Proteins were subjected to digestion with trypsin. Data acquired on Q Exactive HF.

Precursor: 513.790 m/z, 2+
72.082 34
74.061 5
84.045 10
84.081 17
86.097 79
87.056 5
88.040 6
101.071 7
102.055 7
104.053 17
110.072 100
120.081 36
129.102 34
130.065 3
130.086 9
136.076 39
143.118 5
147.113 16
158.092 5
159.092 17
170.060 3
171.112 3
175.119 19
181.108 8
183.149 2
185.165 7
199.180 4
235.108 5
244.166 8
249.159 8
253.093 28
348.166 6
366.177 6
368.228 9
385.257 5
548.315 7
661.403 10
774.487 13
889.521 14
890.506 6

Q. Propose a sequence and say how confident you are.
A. HDILYPIR, very high, 99%

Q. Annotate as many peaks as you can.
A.
ion	m/z
imm. H	110.072
imm. L/I	86.097
imm. Y	136.076
b2	253.093
y1	175.119
y7	889.521
y6	774.487
y5	661.403
y3-17	368.228
y4	548.315
imm. D	88.040
b3	366.177
b3-18	348.166
y3	385.257
y1-17	158.092

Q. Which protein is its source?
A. Alpha-1,4 glucan phosphorylase (LOC100807501, I1N030), residues 204 to 211; number of other genes with the same peptide: 1.

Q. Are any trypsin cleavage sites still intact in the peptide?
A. Zero.